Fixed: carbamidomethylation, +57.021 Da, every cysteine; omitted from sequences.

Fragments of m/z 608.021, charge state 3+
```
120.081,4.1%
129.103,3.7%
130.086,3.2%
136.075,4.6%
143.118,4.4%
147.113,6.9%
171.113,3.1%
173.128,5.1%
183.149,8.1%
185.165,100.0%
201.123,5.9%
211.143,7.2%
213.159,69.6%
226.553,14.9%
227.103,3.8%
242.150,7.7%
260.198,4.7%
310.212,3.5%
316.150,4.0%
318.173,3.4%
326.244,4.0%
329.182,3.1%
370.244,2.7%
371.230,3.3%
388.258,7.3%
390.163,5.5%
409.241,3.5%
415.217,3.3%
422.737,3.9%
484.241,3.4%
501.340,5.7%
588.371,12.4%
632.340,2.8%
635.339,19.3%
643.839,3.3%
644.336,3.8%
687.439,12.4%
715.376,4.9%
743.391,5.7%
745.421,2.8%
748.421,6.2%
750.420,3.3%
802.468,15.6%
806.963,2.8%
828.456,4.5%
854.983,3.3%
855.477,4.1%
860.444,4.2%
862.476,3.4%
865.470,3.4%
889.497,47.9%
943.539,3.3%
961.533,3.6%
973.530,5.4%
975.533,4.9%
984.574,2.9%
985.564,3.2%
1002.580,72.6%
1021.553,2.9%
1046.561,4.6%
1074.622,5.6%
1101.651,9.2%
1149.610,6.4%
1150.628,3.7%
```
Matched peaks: y1-H2O (129.103), y1-NH3 (130.086), immonium Y (136.075), y1 (147.113), a2 (183.149), b2 (211.143), y5^2 (318.173), y3 (409.241), y5 (635.339), y12^2 (643.839), y12^2 isotope (644.336), y6 (748.421), y16^2 (854.983), y16^2 isotope (855.477), y9 (1021.553), b11 (1074.622), y11 (1149.610)
Match: IPLVLHGASSVLPEYVK [90%]
Modified residues: none; Molecular formula: C86H140N20O23; Matched intensity: 16%; Bonds covered: 9 of 16; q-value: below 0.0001; Protein: Fructose-1,6-bisphosphate aldolase, class II (Ferpe_0489, H9UAT4); Protein positions: 209-225; Order not fixed by the main ion series: L3-L5, G7-A8, S9-V11, P13-E14, Y15-V16
Probably co-isolated: IVLSDVSLQLK, charge 2, m/z 607.87; its peaks: b2 (213.159), y2 (260.198), b3 (326.244), y4 (501.340), y5 (588.371), y6 (687.439), y7 (802.468), y8 (889.497), y9 (1002.580), y10 (1101.651)

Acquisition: Biological source: Fervidobacterium pennivorans DSM 9078. Sample conditions: strain: DSM 9078; genome: CP003260. Cleavage enzyme: trypsin. The spectra were recorded on Orbitrap Exploris 480.